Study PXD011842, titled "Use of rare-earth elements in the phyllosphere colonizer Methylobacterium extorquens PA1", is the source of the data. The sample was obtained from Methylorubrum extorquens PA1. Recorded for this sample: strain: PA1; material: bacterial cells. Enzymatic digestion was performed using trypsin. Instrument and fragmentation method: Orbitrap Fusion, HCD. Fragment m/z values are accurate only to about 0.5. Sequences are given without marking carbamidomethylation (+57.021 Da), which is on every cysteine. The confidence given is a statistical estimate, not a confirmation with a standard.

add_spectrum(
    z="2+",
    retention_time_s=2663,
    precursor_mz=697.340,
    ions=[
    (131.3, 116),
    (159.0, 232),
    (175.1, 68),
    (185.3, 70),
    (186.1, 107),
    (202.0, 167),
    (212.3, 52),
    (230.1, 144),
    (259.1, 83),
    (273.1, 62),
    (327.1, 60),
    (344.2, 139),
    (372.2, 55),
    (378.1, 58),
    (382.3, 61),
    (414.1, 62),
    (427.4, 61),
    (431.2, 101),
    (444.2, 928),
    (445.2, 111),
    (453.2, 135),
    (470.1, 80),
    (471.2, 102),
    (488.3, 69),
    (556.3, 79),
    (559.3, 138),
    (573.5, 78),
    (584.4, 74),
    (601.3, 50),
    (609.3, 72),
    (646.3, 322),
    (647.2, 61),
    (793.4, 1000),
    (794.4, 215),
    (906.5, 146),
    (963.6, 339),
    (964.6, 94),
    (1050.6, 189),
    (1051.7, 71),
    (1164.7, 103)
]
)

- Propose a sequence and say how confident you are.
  {"SAANSGIFSDPTAR": 0.99}

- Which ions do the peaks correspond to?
  175.1  y1
444.2  y4
559.3  y5
646.3  y6
793.4  y7
906.5  y8
963.6  y9
1050.6  y10
1164.7  y11
159.0  b2
230.1  b3
344.2  b4
431.2  b5
488.3  b6
601.3  b7
609.3  y12-H2O++
212.3  b3-H2O
327.1  b4-NH3
414.1  b5-NH3
470.1  b6-H2O
471.2  b6-NH3
584.4  b7-NH3
202.0  a3
445.2  y4 isotope
647.2  y6 isotope
794.4  y7 isotope
964.6  y9 isotope
1051.7  y10 isotope